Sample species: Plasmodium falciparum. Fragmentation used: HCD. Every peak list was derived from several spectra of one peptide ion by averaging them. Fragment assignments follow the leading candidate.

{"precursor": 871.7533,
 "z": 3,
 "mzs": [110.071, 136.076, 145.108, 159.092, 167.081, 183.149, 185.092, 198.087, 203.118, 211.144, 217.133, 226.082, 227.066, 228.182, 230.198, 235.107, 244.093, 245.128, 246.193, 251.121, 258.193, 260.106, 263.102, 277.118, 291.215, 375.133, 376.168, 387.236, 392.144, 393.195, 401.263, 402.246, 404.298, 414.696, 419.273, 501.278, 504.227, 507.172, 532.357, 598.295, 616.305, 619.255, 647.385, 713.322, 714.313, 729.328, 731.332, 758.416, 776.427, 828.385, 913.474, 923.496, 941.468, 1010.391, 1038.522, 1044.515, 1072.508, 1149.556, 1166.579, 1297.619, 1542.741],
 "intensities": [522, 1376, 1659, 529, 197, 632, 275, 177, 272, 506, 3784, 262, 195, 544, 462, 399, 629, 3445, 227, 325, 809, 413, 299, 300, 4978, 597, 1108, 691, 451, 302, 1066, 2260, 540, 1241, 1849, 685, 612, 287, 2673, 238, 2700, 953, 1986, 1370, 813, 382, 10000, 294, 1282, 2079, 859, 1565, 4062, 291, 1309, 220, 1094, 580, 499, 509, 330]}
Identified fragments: [(291.215, "y1 +K(+144.10)"), (419.273, "y2 +Q"), (532.357, "y3 +I"), (647.385, "y4 +D"), (776.427, "y5 +E"), (923.496, "y6 +F"), (1038.522, "y7 +D"), (1166.579, "y8 +Q"), (1297.619, "y9 +M"), (258.193, "b1 +(+144.10)-I"), (387.236, "b2 +E"), (501.278, "b3 +N"), (616.305, "b4 +D"), (731.332, "b5 +D"), (828.385, "b6 +P"), (941.468, "b7 +L"), (1072.508, "b8 +M"), (401.263, "y2-H2O"), (402.246, "y2-NH3"), (758.416, "y5-H2O"), (1149.556, "y8-NH3"), (598.295, "b4-H2O"), (713.322, "b5-H2O"), (230.198, "a1"), (913.474, "a7"), (1044.515, "a8"), (183.149, "int PL-CO"), (211.144, "int PL"), (217.133, "int LM-CO"), (226.082, "int EN-H2O"), (235.107, "int DF-CO"), (244.093, "int EN"), (245.128, "int LM"), (260.106, "int MQ"), (263.102, "int DF"), (277.118, "int FE"), (375.133, "int MQD"), (376.168, "int MPF"), (392.144, "int DFE"), (504.227, "int PFMQ"), (507.172, "int DFED"), (619.255, "int PFMQD"), (145.108, "tag ion"), (714.313, "b5-H2O isotope")]
Proposed sequence: (+144.10)-IENDDPLMPFMQDFEDIQK(+144.10) 99%
PTMs: an iTRAQ 4-plex tag on the N-terminus and an iTRAQ 4-plex tag on K19
Theoretical neutral mass: 2612.2382 Da
Backbone bonds with an ion: 17 of 18